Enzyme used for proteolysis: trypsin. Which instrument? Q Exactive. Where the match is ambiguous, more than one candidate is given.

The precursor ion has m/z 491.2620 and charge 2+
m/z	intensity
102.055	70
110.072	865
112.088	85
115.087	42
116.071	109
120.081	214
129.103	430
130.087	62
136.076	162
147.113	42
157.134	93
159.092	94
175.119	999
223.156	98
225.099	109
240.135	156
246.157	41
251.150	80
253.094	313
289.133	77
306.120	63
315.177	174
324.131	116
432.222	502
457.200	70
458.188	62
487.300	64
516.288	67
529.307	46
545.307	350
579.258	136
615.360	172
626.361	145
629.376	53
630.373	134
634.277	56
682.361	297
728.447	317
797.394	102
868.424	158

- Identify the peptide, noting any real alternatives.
  IADHLGAER (very high, 99%)

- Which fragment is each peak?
  imm. E = 102.06 | imm. H = 110.07 | imm. R-NH3 = 112.09 | a2+ = 157.13 | y1+ = 175.12 | HL-CO internal = 223.16 | DH-CO internal = 225.10 | HL internal = 251.15 | DH internal = 253.09 | ADH internal = 324.13 | y4+ = 432.22 | y5+ = 545.31 | y6+ = 682.36 | y7+ = 797.39 | y8+ = 868.42